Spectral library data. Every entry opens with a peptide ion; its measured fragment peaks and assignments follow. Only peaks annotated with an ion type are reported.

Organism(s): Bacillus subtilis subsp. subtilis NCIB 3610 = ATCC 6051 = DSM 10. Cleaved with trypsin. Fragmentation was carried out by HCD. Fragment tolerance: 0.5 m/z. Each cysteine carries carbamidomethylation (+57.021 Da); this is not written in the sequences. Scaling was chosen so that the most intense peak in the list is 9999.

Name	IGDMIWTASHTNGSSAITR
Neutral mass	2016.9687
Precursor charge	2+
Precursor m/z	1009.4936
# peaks
286.19,9902(b3) 389.11,5864(y3) 399.21,2067(b4-H2O) 417.20,9999(b4) 454.06,1582(y9²⁺) 460.08,1847(y4) 502.11,2983(a5) 530.15,3204(b5) 651.89,2546(y13²⁺) 691.33,2606(y7)
744.99,4776(y14²⁺) 805.33,2653(y8) 867.14,1656(y16²⁺) 906.56,6334(y9) 1000.31,2578(precursor-H2O²⁺) 1043.40,6416(y10) 1130.52,7822(y11) 1131.51,3469(y11 isotope)
Estimated probability: 0.99